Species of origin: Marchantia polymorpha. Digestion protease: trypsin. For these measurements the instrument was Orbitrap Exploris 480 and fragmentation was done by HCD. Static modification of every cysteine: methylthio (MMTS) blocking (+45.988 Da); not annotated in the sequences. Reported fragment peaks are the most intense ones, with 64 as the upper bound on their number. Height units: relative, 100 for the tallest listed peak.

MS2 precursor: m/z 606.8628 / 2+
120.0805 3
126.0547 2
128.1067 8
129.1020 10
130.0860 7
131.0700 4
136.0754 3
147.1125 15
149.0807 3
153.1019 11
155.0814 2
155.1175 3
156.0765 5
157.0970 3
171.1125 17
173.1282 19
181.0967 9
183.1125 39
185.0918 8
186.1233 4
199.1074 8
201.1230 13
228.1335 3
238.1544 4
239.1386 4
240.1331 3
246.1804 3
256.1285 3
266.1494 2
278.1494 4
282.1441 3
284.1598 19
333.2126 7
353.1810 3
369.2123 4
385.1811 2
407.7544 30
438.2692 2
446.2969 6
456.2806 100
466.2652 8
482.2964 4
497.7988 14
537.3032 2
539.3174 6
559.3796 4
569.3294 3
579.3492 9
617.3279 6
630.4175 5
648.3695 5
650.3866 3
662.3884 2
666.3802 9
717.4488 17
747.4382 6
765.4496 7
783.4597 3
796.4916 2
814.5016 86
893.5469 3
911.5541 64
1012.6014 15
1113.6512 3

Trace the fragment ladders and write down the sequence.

The neutral mass calculated from the precursor m/z 606.8628 and charge 2+ is 1211.711 Da.

The y ladder begins at 19.018 (water plus a proton) and is read from the C-terminus:
y1 147.1125: +128.0947 = K
y2 246.1804: +99.0679 = V
y3 333.2126: +87.0322 = S
y4 446.2969: +113.0843 = L/I
y5 559.3796: +113.0827 = L/I
y6 630.4175: +71.0379 = A
y7 717.4488: +87.0313 = S
y8 814.5016: +97.0528 = P
y9 911.5541: +97.0525 = P
y10 1012.6014: +101.0473 = T
y11 1113.6512: +101.0498 = T
From the end of the y ladder to the whole peptide (MH+): 99.07 = V

The matching peptide is VTTPPSALLSVK; 1211.713 Da is its calculated mass. The steps do not tell L from I, so the letters chosen there are not shown by the ladders.

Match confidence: high
Fragment matches: y1-H2O 129.1020 | y1-NH3 130.0860 | y1 147.1125 | internal PS-CO 157.0970 | internal TP-CO 171.1125 | a2 173.1282 | internal TP-H2O 181.0967 | b2-H2O 183.1125 | internal PS 185.0918 | internal TP 199.1074 | b2 201.1230 | y2 246.1804 | internal PSA 256.1285 | internal PPS 282.1441 | b3-H2O 284.1598 | y3 333.2126 | internal PPSA 353.1810 | internal PSAL 369.2123 | y8²⁺ 407.7544 | y4 446.2969 | y9²⁺ 456.2806 | internal PPSAL 466.2652 | internal PSALL 482.2964 | y10-H2O²⁺ 497.7988 | y5 559.3796 | internal PSALLS 569.3294 | internal PPSALL 579.3492 | y6 630.4175 | y7 717.4488 | y8-H2O 796.4916 | y8 814.5016 | y9-H2O 893.5469 | y9 911.5541 | y10 1012.6014 | y11 1113.6512